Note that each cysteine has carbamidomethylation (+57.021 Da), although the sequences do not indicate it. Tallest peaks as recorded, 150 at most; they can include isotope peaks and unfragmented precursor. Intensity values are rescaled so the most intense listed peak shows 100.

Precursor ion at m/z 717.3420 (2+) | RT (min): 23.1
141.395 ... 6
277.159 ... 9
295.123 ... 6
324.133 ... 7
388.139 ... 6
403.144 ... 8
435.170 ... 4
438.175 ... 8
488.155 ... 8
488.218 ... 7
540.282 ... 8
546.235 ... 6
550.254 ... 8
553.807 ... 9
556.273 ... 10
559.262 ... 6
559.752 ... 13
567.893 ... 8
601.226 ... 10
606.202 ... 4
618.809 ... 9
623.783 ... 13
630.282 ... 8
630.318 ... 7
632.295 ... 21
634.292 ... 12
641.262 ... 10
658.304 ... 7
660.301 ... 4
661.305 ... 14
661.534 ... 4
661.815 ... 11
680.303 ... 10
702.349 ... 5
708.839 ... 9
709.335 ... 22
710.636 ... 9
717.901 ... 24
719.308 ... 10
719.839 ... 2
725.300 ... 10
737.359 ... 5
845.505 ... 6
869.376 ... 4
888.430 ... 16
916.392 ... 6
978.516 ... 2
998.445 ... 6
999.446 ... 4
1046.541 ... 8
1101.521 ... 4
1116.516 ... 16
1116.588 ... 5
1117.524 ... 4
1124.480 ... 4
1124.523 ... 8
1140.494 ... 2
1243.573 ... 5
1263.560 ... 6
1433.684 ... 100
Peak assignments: 702.349 [y6] | 888.430 [y8 +EG] | 1116.516 [y10 +NN] | 1263.560 [y11 +F] | 632.295 [y11++] | 869.376 [b8] | 998.445 [b9 +E] | 1140.494 [b11 +AA] | 277.159 [y2-NH3] | 550.254 [y10-NH3++] | 623.783 [y11-NH3++] | 708.839 [prec-NH3++] | 1433.684 [prec] | 438.175 [int NEGH] | 999.446 [b9 iso1] | 1117.524 [y10 iso1]
Candidate peptides:
1. LGFNNEGHEAAFK (0.99)
Modified residues: none | Formula: C64H92N18O20 | Calculated mass: 1432.6735 Da | Precursor mass error: -2.8 ppm | Share of listed intensity explained: 39% | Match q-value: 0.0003 | Precursor neutral mass: 1432.669 Da | Order taken from the database: L1-G2, E6-G7, F12-K13

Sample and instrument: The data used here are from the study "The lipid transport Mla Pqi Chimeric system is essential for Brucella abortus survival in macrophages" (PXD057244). Source organism: Brucella abortus. The study characterises Mpc, a lipid transport complex with homology to the Mla and Pqi systems, in Brucella abortus, looking at its roles in envelope stress tolerance, macrophage survival and outer membrane vesicle lipid composition. This proteomics dataset is a Strep-tag pull-down of MpcA from a strain carrying chromosomal MpcA-StrepTag, used to identify its interaction partners. The sample: material: cell lysate; extract: Strep-tag affinity pull-down of MpcA (MagStrep XT beads). The proteins underwent trypsin digestion. Spectrometer: timsTOF Pro.